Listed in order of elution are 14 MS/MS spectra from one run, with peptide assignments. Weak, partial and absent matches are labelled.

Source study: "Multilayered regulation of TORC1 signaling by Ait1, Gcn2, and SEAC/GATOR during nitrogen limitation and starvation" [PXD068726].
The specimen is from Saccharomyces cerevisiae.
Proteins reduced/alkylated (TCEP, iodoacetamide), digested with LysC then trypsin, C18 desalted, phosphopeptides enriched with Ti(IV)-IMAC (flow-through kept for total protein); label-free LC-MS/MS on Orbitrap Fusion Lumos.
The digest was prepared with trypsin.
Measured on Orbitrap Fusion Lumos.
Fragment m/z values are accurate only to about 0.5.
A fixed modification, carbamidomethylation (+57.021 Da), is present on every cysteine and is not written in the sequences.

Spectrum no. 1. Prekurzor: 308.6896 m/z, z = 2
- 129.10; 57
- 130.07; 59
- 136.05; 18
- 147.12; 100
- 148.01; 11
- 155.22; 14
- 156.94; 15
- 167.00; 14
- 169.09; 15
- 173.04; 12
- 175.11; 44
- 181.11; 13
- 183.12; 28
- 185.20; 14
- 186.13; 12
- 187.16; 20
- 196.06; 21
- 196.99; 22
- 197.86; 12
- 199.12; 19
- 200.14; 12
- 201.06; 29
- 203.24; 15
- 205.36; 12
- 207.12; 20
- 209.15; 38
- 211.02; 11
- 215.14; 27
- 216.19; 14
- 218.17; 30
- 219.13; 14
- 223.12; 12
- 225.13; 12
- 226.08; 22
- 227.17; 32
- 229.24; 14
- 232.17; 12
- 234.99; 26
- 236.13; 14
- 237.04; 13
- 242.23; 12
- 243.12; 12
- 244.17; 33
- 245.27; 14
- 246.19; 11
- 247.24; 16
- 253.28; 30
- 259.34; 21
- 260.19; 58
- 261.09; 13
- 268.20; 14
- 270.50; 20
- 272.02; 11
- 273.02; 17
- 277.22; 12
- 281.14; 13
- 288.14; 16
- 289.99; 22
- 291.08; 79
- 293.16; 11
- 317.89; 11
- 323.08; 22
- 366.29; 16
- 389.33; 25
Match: SVGIIGA, 0.90
PTMs: none; Species: Saccharomyces cerevisiae
Explained peaks: 129.10 -> y2-18, 147.12 -> y2, 169.09 -> b2-18, 187.16 -> b2, 244.17 -> b3, 260.19 -> y3

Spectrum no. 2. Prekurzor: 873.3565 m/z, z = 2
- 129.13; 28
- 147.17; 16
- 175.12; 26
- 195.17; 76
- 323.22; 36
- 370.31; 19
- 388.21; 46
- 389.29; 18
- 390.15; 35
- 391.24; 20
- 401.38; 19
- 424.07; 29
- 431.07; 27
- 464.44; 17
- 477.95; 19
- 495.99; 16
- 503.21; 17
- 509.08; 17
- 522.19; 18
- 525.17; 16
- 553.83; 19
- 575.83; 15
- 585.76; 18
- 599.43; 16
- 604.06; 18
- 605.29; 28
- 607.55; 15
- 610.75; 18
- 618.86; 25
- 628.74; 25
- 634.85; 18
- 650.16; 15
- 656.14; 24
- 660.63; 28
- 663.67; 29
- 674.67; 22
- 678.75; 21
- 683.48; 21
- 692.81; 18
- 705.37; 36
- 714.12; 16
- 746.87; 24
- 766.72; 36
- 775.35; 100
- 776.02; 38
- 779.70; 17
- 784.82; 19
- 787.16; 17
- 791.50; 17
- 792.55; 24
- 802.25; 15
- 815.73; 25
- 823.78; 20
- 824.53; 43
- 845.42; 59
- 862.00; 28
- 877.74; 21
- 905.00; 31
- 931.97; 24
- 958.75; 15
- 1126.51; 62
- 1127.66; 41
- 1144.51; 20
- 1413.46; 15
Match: HGKT[Phospho]PS[Phospho]DASISDQSR, 0.40; else HGKT[Phospho]PSDAS[Phospho]ISDQSR, 0.20; else HGKT[Phospho]PSDASIS[Phospho]DQSR, 0.20; else HGKTPS[Phospho]DAS[Phospho]ISDQSR, 0.05
Too few site-determining ions to place the modification firmly.
Species: Saccharomyces cerevisiae
Explained peaks under the best match: 175.12 -> y1, 195.17 -> b2, 323.22 -> b3, 390.15 -> y3, 503.21 -> b5-98, 678.75 -> b12^2, 705.37 -> y6, 775.35 -> y7-17, 824.53 -> prec-98^2, 1144.51 -> y11-98

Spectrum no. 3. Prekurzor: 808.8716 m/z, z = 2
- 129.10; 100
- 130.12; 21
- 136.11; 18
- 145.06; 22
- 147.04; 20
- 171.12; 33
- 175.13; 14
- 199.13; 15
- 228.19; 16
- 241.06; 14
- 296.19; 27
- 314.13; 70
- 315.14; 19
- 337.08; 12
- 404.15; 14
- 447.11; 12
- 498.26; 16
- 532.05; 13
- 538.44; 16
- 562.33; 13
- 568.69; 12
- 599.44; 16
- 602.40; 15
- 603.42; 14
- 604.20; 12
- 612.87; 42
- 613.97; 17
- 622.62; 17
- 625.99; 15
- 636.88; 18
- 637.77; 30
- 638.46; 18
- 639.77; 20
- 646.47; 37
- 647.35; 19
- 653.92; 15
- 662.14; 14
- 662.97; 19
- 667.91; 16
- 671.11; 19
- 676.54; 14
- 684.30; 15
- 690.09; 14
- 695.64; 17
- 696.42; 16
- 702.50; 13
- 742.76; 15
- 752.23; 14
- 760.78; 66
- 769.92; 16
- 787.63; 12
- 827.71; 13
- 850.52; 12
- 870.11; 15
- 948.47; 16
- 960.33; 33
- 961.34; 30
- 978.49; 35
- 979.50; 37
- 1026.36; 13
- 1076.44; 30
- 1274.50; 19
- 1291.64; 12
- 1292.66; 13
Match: KVPTDPSSS[Phospho]QEYAK, 0.40; else KVPTDPS[Phospho]SSQEYAK, 0.30; else KVPTDPSS[Phospho]SQEYAK, 0.20; else KVPT[Phospho]DPSSSQEYAK, 0.10
Too few site-determining ions to place the modification firmly.
Species: Saccharomyces cerevisiae
Explained peaks under the best match: 129.10 -> y1-18, 136.11 -> immonium Y, 147.04 -> y1, 228.19 -> b2, 638.46 -> b6 or y5, 646.47 -> y12-98^2, 695.64 -> y12^2, 978.49 -> y9-98, 979.50 -> y8, 1076.44 -> y9, 1274.50 -> y11-18, 1291.64 -> y12-98, 1292.66 -> y11

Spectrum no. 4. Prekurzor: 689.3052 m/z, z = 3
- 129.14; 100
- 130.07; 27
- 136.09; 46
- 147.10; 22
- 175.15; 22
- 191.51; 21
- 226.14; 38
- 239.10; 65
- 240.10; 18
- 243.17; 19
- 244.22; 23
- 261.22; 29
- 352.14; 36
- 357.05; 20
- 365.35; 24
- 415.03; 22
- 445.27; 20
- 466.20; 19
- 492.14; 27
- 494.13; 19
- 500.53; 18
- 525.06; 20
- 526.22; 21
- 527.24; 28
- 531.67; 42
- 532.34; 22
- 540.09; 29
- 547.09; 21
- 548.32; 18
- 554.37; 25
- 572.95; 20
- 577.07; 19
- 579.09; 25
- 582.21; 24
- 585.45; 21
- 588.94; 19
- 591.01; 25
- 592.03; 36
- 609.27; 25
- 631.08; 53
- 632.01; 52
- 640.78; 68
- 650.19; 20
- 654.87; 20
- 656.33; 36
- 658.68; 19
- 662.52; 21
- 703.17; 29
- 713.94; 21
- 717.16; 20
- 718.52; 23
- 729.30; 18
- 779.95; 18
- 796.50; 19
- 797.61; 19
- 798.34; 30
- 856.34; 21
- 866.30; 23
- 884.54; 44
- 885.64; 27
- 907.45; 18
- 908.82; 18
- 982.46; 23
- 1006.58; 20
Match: THINCSQDKPSS[Phospho]PLMDR, 0.80; else THINCSQDKPS[Phospho]SPLMDR, 0.20
Too few site-determining ions to place the modification firmly.
Species: Saccharomyces cerevisiae
Explained peaks under the best match: 175.15 -> y1, 239.10 -> b2, 352.14 -> b3, 466.20 -> b4, 492.14 -> y8^2, 609.27 -> b5-17, 631.08 -> y5, 718.52 -> b12^2, 798.34 -> y6, 982.46 -> y8

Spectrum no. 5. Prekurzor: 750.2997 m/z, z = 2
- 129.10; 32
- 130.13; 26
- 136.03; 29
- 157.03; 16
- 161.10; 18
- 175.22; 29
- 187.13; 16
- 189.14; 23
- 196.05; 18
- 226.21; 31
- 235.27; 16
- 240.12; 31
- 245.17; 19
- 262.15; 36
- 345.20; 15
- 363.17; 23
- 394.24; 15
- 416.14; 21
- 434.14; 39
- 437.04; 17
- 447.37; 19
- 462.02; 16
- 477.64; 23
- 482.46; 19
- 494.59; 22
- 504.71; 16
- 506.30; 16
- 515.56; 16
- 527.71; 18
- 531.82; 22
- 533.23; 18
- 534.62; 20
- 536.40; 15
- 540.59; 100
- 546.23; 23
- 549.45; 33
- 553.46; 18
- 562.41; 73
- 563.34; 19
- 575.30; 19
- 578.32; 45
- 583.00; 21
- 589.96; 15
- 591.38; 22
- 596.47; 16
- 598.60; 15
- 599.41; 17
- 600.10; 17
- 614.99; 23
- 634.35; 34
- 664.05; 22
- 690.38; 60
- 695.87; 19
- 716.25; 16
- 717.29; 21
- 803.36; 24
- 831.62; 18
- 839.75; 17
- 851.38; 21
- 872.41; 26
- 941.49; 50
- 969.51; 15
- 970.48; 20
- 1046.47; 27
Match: TSS[Phospho]SSS[Phospho]LQQATSR, 0.55; else TSSSS[Phospho]S[Phospho]LQQATSR, 0.10; else TSSS[Phospho]SS[Phospho]LQQATSR, 0.10; else TS[Phospho]SSSS[Phospho]LQQATSR, 0.05
Too few site-determining ions to place the modification firmly.
Explained peaks under the best match: 157.03 -> y1-18, 161.10 -> a2, 175.22 -> y1, 189.14 -> b2, 245.17 -> y2-17, 262.15 -> y2, 345.20 -> b4-98 or y3-18, 363.17 -> y3, 416.14 -> y4-18, 434.14 -> y4, 562.41 -> y5, 563.34 -> y5 M+1, 690.38 -> y6, 803.36 -> y7, 872.41 -> y8-98, 970.48 -> y8, 1046.47 -> y10-98

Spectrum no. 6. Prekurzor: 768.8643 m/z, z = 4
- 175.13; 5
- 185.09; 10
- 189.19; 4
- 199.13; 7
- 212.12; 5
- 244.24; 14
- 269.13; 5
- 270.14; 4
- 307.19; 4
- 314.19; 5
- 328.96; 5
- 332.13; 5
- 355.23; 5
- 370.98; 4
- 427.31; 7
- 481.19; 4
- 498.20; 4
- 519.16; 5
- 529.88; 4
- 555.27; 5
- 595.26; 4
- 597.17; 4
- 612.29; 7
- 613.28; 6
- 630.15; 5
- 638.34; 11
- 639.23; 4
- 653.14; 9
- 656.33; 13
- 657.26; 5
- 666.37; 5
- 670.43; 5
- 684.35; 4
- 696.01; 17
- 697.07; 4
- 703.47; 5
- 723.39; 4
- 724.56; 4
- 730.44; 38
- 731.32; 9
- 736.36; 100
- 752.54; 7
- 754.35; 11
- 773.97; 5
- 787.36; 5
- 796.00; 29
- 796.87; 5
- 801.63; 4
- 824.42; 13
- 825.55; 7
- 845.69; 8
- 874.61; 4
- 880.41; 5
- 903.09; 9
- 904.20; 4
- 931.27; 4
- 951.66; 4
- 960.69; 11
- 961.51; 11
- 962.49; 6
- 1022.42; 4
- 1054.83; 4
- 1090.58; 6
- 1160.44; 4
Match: S[Phospho]RESITPNGMDDVSISNVEHPRPTEPK, 0.50; else SRES[Phospho]ITPNGMDDVSISNVEHPRPTEPK, 0.35; else SRESIT[Phospho]PNGMDDVSISNVEHPRPTEPK, 0.15
Too few site-determining ions to place the modification firmly.
Species: Saccharomyces cerevisiae
Explained peaks under the best match: 244.24 -> y2, 555.27 -> b5-98, 653.14 -> b5, 656.33 -> b6-98, 657.26 -> b6-98 M+1, 696.01 -> y12^2, 736.36 -> b14-98^2, 752.54 -> y13^2, 754.35 -> b6, 796.00 -> y14^2, 824.42 -> y7, 825.55 -> y7 M+1, 903.09 -> y16^2, 960.69 -> y17^2, 961.51 -> y8, 962.49 -> y8 M+1, 1022.42 -> b9, 1090.58 -> y9

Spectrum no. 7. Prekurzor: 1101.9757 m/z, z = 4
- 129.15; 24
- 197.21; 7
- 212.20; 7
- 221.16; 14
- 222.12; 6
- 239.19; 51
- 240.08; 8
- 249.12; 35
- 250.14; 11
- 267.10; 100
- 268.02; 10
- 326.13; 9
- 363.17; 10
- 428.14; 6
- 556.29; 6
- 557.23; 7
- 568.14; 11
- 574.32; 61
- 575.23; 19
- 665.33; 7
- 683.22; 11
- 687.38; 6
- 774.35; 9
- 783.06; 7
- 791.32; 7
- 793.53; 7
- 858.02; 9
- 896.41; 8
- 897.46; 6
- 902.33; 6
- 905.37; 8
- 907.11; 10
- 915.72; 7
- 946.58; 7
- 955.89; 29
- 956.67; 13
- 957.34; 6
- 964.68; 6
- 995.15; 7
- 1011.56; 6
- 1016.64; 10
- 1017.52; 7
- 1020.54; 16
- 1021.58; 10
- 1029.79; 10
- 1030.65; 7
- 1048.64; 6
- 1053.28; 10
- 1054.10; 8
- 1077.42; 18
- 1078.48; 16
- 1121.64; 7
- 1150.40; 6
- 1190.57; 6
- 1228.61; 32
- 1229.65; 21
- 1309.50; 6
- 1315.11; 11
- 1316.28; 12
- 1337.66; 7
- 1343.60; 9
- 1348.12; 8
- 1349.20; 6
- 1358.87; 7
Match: HEPYS[Phospho]QRFGS[Phospho]DTDDDDIDLKPVEGGKDPDNQSLPNSEK, 0.35; else HEPYSQRFGS[Phospho]DT[Phospho]DDDDIDLKPVEGGKDPDNQSLPNSEK, 0.20; else HEPYS[Phospho]QRFGSDT[Phospho]DDDDIDLKPVEGGKDPDNQSLPNSEK, 0.20; else HEPY[Phospho]SQRFGS[Phospho]DTDDDDIDLKPVEGGKDPDNQSLPNSEK, 0.10
Too few site-determining ions to place the modification firmly.
Species: Saccharomyces cerevisiae
Explained peaks under the best match: 129.15 -> y1-18, 239.19 -> a2, 249.12 -> b2-18, 267.10 -> b2, 363.17 -> y3, 556.29 -> y5-18, 574.32 -> y5, 575.23 -> y5 M+1, 687.38 -> y6, 774.35 -> y7, 793.53 -> y15^2, 858.02 -> y16^2, 907.11 -> b15-98^2, 955.89 -> b15^2 or y18^2, 1016.64 -> y9, 1017.52 -> y9 M+1, 1077.42 -> prec-98^4, 1190.57 -> y22^2, 1228.61 -> y11, 1229.65 -> y11 M+1, 1343.60 -> y12

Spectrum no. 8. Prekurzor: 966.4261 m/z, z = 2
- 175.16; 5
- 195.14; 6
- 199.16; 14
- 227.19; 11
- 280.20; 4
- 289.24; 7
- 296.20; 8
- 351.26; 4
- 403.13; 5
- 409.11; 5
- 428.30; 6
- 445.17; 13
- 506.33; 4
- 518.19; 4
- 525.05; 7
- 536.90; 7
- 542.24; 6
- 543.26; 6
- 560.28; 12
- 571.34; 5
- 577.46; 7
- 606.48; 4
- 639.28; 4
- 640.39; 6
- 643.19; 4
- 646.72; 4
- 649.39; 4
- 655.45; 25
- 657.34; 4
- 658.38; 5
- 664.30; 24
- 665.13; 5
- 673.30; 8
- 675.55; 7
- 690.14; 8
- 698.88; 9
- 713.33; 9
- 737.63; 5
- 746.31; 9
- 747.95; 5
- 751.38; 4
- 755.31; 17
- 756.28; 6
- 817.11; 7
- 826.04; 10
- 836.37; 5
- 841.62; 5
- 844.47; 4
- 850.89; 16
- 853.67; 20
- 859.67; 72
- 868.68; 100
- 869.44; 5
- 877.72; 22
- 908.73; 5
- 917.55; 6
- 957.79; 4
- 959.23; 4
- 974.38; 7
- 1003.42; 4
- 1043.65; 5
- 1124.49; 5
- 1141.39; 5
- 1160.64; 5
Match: LLLS[Phospho]PAS[Phospho]SNVDDDRNR, 0.60; else LLLS[Phospho]PASS[Phospho]NVDDDRNR, 0.30; else LLLSPAS[Phospho]S[Phospho]NVDDDRNR, 0.05
Too few site-determining ions to place the modification firmly.
Species: Saccharomyces cerevisiae
Explained peaks under the best match: 175.16 -> y1, 199.16 -> a2, 227.19 -> b2, 289.24 -> y2, 428.30 -> y3-17, 445.17 -> y3, 506.33 -> b5-98, 542.24 -> y4-18, 560.28 -> y4, 577.46 -> b6-98, 664.30 -> y12-98^2, 713.33 -> y12^2, 853.67 -> y14^2, 1003.42 -> y8, 1043.65 -> b9, 1124.49 -> b10-18

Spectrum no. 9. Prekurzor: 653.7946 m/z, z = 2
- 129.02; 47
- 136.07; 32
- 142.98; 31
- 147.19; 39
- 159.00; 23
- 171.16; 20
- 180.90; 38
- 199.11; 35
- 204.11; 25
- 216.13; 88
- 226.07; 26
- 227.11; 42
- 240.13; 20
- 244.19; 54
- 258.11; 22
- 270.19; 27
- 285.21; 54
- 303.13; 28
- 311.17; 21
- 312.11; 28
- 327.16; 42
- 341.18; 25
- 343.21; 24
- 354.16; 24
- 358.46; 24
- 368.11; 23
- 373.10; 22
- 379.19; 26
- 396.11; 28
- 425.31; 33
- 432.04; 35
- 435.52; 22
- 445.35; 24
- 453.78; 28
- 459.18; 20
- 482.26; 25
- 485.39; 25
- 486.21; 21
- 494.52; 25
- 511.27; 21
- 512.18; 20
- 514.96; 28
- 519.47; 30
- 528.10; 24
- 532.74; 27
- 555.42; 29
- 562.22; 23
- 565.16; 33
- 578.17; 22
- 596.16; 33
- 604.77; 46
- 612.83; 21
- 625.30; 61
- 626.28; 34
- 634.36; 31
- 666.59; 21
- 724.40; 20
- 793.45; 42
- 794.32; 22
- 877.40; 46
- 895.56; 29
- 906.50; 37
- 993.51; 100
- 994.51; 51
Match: SQSLS[Phospho]VLST[Phospho]PK, 0.90
PTMs: phosphorylation on S5 and phosphorylation on T9; Species: Saccharomyces cerevisiae
Explained peaks: 147.19 -> y1, 199.11 -> b2-17, 216.13 -> b2, 244.19 -> y2, 285.21 -> b3-18, 303.13 -> b3, 327.16 -> y3-98, 425.31 -> y3, 453.78 -> y8-98^2, 604.77 -> prec-98^2, 625.30 -> y5, 724.40 -> y6, 793.45 -> y7-98, 794.32 -> y7-98 M+1, 906.50 -> y8-98, 993.51 -> y9-98, 994.51 -> y9-98 M+1

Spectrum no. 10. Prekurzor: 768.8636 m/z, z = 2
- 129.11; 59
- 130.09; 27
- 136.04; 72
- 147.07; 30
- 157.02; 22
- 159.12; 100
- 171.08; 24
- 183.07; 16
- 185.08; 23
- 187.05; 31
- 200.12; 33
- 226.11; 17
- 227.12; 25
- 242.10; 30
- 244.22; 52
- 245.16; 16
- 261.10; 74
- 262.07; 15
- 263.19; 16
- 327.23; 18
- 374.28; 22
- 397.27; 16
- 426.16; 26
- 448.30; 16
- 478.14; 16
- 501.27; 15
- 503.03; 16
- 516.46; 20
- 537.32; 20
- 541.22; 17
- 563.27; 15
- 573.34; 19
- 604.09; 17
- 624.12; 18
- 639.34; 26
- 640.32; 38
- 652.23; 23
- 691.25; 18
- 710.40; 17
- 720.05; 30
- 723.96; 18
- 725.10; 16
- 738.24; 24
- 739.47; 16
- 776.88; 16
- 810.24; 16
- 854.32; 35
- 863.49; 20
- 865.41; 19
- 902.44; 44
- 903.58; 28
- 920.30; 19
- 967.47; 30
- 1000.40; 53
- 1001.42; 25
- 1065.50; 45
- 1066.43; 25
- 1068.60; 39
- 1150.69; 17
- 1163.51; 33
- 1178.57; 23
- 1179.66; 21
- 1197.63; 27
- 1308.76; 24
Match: SRT[Phospho]VDVFDYINK, 0.75; else S[Phospho]RTVDVFDYINK, 0.25
Too few site-determining ions to place the modification firmly.
Species: Saccharomyces cerevisiae
Explained peaks under the best match: 129.11 -> y1-18, 136.04 -> immonium Y, 147.07 -> y1, 226.11 -> b2-18, 227.12 -> b2-17, 244.22 -> b2, 261.10 -> y2, 327.23 -> b3-98, 374.28 -> y3, 397.27 -> a3, 426.16 -> b4-98, 537.32 -> y4, 541.22 -> b5-98, 639.34 -> b5, 640.32 -> b6-98, 652.23 -> y5, 720.05 -> prec-98^2, 738.24 -> b6, 902.44 -> b8-98, 903.58 -> b8-98 M+1, 1000.40 -> b8, 1001.42 -> b8 M+1, 1065.50 -> b9-98, 1066.43 -> b9-98 M+1, 1163.51 -> b9, 1178.57 -> b10-98, 1179.66 -> b10-98 M+1

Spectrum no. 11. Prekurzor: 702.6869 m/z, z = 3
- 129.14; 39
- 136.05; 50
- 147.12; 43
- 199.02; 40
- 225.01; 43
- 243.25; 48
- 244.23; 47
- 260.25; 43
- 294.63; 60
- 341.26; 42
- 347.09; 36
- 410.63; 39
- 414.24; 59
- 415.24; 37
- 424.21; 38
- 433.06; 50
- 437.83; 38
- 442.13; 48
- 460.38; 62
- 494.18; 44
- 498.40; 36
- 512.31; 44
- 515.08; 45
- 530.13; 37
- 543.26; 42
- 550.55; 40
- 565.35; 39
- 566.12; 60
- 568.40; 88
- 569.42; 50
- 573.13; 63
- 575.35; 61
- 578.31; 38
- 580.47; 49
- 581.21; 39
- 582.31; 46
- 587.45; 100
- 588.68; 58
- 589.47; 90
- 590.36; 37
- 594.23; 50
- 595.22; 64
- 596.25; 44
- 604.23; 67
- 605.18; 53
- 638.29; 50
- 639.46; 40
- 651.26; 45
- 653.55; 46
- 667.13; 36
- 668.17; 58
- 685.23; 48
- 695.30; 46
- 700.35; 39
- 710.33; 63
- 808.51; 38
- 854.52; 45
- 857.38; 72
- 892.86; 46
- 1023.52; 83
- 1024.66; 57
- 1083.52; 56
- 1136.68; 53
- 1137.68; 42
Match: IQNSDHITNIIFPTS[Phospho]PTK, 0.60; else IQNSDHITNIIFPTSPT[Phospho]K, 0.35
Too few site-determining ions to place the modification firmly.
Species: Saccharomyces cerevisiae
Explained peaks under the best match: 129.14 -> y1-18, 147.12 -> y1, 414.24 -> y4-98, 512.31 -> y4 or b9^2, 695.30 -> b6, 710.33 -> y6, 808.51 -> b7, 857.38 -> y7, 1023.52 -> b9, 1024.66 -> b9 M+1, 1083.52 -> y9, 1136.68 -> b10, 1137.68 -> b10 M+1

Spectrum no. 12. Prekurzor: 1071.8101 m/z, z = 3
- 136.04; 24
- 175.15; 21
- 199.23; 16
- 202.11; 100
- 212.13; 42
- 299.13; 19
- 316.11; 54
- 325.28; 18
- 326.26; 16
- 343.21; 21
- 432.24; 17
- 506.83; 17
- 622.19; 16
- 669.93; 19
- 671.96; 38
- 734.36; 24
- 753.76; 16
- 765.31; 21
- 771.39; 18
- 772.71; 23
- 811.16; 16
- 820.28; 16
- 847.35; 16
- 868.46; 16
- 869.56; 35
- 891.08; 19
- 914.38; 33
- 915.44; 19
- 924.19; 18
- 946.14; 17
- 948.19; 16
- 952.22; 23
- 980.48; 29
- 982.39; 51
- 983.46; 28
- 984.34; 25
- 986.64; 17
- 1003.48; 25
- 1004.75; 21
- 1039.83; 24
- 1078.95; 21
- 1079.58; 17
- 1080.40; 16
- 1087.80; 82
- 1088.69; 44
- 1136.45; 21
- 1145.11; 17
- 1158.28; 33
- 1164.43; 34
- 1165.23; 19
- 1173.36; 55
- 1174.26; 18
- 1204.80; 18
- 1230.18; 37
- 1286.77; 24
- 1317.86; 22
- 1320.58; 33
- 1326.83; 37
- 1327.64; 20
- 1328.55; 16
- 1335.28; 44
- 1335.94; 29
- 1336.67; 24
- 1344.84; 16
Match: NSNMPNIGNPSSINMSDFGRPPNNSS[Phospho]QTR, 0.45; else NSNMPNIGNPSSINMSDFGRPPNNS[Phospho]SQTR, 0.40; else NSNMPNIGNPSSINMSDFGRPPNNSSQT[Phospho]R, 0.10
Too few site-determining ions to place the modification firmly.
Species: Saccharomyces cerevisiae
Explained peaks under the best match: 175.15 -> y1, 202.11 -> b2, 299.13 -> b3-17, 316.11 -> b3, 671.96 -> y12-98^2, 771.39 -> b7, 868.46 -> y7-18, 891.08 -> y24^3, 952.22 -> y17-98^2 or b18-18^2, 980.48 -> b19-18^2, 982.39 -> y9-98, 1087.80 -> y20-98^2 or y19^2, 1136.45 -> y20^2, 1164.43 -> b22^2, 1173.36 -> y22-98^2, 1286.77 -> y24-98^2, 1326.83 -> b13 or y24-18^2, 1335.94 -> y24^2

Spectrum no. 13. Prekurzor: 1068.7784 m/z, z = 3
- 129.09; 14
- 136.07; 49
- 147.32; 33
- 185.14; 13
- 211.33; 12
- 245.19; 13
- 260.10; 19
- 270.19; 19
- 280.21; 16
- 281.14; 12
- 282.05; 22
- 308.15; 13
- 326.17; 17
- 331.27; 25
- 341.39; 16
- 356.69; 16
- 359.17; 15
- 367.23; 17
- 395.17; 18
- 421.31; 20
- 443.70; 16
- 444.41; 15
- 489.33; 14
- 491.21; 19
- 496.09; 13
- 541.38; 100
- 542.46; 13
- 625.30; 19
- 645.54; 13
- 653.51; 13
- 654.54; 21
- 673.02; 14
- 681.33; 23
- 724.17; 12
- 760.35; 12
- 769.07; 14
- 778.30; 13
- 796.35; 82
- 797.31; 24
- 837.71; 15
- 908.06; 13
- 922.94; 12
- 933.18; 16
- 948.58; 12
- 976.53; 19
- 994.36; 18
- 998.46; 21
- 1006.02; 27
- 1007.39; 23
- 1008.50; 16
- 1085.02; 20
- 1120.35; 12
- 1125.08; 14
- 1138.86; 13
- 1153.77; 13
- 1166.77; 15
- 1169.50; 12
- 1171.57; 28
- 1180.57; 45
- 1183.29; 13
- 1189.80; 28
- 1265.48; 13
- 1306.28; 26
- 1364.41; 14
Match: HSTLGNADPNYLNDDDES[Phospho]S[Phospho]DDDLPLALK, 0.55; else HSTLGNADPNY[Phospho]LNDDDESS[Phospho]DDDLPLALK, 0.25; else HSTLGNADPNY[Phospho]LNDDDES[Phospho]SDDDLPLALK, 0.15
Too few site-determining ions to place the modification firmly.
Species: Saccharomyces cerevisiae
Explained peaks under the best match: 129.09 -> y1-18, 136.07 -> immonium Y, 147.32 -> y1, 260.10 -> y2, 308.15 -> b3-18, 326.17 -> b3, 331.27 -> y3, 341.39 -> b7^2, 421.31 -> b4-18, 444.41 -> y4, 541.38 -> y5, 542.46 -> y5 M+1, 654.54 -> y6, 681.33 -> b7, 778.30 -> b8-18, 796.35 -> b8, 797.31 -> b8 M+1, 1007.39 -> b10, 1008.50 -> b10 M+1, 1169.50 -> b21-98^2, 1306.28 -> y23-98^2

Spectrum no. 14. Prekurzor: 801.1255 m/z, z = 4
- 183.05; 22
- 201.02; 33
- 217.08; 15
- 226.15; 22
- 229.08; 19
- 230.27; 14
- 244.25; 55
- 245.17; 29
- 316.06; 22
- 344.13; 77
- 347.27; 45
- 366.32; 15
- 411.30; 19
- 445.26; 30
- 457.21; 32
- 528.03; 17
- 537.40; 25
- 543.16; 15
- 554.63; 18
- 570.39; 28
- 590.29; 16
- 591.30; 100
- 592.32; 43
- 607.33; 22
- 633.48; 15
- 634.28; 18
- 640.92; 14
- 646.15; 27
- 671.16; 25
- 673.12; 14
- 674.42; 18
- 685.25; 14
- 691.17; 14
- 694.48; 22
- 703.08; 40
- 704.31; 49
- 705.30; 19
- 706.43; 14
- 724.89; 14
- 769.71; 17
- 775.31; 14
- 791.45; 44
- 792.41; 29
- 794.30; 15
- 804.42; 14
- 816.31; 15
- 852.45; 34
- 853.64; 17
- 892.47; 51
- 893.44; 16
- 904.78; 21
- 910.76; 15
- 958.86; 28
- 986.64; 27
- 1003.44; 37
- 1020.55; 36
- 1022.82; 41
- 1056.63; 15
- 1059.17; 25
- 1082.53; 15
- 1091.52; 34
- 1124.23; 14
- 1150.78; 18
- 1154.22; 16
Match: IDDLLDWDGPKS[Phospho]DTDTTAAAQTSLPFAEK, 0.30; else IDDLLDWDGPKSDTDTT[Phospho]AAAQTSLPFAEK, 0.20; else IDDLLDWDGPKSDTDT[Phospho]TAAAQTSLPFAEK, 0.20; else IDDLLDWDGPKSDT[Phospho]DTTAAAQTSLPFAEK, 0.15
Too few site-determining ions to place the modification firmly.
Species: Saccharomyces cerevisiae
Explained peaks under the best match: 201.02 -> a2, 229.08 -> b2, 316.06 -> a3, 344.13 -> b3, 347.27 -> y3, 457.21 -> b4, 570.39 -> b5, 591.30 -> y5, 592.32 -> y5 M+1, 685.25 -> b6, 704.31 -> y6, 705.30 -> y6 M+1, 791.45 -> y7, 892.47 -> y8, 893.44 -> y8 M+1, 1020.55 -> y9, 1082.53 -> b20-18^2, 1091.52 -> y10